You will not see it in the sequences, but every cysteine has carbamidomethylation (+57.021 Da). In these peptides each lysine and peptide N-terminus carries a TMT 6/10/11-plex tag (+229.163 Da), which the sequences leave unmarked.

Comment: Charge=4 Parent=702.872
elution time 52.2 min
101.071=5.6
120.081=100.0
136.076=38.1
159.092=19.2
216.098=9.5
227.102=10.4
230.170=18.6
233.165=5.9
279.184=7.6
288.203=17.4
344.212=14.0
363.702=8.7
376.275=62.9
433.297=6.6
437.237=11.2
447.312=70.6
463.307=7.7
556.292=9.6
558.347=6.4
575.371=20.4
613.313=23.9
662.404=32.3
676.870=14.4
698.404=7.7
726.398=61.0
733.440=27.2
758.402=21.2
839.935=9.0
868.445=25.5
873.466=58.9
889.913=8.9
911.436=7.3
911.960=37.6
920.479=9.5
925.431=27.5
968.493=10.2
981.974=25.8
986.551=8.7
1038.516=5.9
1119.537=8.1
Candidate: NPDGLFISGYYNEGALIASQAK plus a sodium ion in place of a proton (+21.982 Da), site not determined, probable
Observed mass: 2807.459 Da
Identified fragments: Imm-Q at 101.071 | Imm-F at 120.081 | Imm-Y at 136.076 | int. SQ at 216.098 | tag ion at 230.170 | b1 at 344.212 | y1 at 376.275 | y2 at 447.312 | b3 at 556.292 | y3-NH3 at 558.347 | y3 at 575.371 | b4 at 613.313 | y4 at 662.404 | y11²⁺ at 676.870 | a5 at 698.404 | b5 at 726.398 | y5 at 733.440 | y12²⁺ at 758.402 | y13²⁺ at 839.935 | y14²⁺ at 868.445 | b6 at 873.466 | y15²⁺ at 911.960 | b7 at 986.551

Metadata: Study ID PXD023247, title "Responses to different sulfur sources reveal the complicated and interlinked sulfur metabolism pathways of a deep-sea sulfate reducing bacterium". In terms of species, the sample is from Oceanidesulfovibrio marinus. Sample details: run type: fraction series; strain: CS1; material: cells. The digestion used trypsin. Instrument: Q Exactive Plus, HCD.